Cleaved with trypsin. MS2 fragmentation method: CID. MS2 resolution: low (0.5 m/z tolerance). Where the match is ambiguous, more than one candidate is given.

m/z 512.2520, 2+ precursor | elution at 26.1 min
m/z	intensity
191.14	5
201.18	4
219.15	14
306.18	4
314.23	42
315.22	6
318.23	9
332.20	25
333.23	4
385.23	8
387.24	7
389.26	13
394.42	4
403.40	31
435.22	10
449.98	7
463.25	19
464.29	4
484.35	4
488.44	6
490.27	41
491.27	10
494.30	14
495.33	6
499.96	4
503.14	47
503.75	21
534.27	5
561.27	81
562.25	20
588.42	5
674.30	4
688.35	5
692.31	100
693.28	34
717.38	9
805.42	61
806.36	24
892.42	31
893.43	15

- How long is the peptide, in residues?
  Peptide length = 11 residues.

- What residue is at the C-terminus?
  Lysine, K.

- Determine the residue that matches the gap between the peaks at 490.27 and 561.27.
  The residue matching the gap of 71.00 is alanine (A), residue mass 71.04.

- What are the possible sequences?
  MSIMATAGGGK
Conf.: almost certain
Alternatives: none

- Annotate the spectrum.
  y4 = 318.23, y5 = 389.26, y6 = 490.27, y7 = 561.27, y8 = 692.31, y9 = 805.42, y9^2+ = 403.40, y10 = 892.42, b2 = 219.15, b3 = 332.20, b4 = 463.25, b5 = 534.27, y8-18 = 674.30, y9-18^2+ = 394.42, b2-18 = 201.18, b3-18 = 314.23, b7-18 = 688.35, a2 = 191.14, a4 = 435.22, p-18^2+ = 503.14, b4 isotope = 464.29, y6 isotope = 491.27, y7 isotope = 562.25, y8 isotope = 693.28, y9 isotope = 806.36, y10 isotope = 893.43

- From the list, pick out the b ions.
  b2, b3, b4 and b5.

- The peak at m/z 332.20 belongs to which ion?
  The m/z 332.20 peak is b3, meaning the first 3 residues (MSI), charge 1+.